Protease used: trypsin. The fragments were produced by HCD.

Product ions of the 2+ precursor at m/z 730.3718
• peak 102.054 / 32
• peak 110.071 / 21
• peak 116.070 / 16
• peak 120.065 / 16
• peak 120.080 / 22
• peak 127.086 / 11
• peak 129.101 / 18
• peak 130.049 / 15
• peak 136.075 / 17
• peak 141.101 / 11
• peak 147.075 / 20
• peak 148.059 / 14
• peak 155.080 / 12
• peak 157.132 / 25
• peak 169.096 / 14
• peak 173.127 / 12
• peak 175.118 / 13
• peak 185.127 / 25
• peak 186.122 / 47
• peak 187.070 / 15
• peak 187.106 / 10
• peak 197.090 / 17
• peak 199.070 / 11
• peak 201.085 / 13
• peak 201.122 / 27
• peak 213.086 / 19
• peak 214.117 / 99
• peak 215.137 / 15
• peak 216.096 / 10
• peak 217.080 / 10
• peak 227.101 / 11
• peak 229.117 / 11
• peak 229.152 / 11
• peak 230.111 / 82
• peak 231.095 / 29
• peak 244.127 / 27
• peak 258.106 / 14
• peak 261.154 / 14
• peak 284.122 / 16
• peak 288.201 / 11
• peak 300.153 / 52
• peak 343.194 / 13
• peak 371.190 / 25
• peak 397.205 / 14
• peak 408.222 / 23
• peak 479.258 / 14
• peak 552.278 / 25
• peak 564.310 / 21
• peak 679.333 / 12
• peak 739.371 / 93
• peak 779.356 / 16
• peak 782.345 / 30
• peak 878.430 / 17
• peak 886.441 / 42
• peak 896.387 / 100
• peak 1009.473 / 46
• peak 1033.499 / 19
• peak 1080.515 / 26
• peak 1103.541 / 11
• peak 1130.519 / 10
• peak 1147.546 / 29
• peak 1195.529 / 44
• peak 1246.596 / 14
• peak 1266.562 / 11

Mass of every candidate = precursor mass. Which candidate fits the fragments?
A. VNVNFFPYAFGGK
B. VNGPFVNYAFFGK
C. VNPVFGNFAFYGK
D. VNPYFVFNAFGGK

Answer: A
Matched fragment ions of the b and y series: 8 for A, 1 for B, 1 for C and 4 for D.

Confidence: 99%
Fragment ions:
m/z 120.080: F immonium
m/z 129.101: y_1-H2O
m/z 136.075: Y immonium
m/z 186.122: a_2
m/z 187.106: y_2-NH3
m/z 197.090: b_2-NH3
m/z 214.117: b_2
m/z 244.127: y_3-NH3
m/z 261.154: y_3
m/z 408.222: y_4
m/z 479.258: y_5
m/z 739.371: y_7
m/z 886.441: y_8
m/z 1033.499: y_9
m/z 1130.519: y_10-NH3
m/z 1147.546: y_10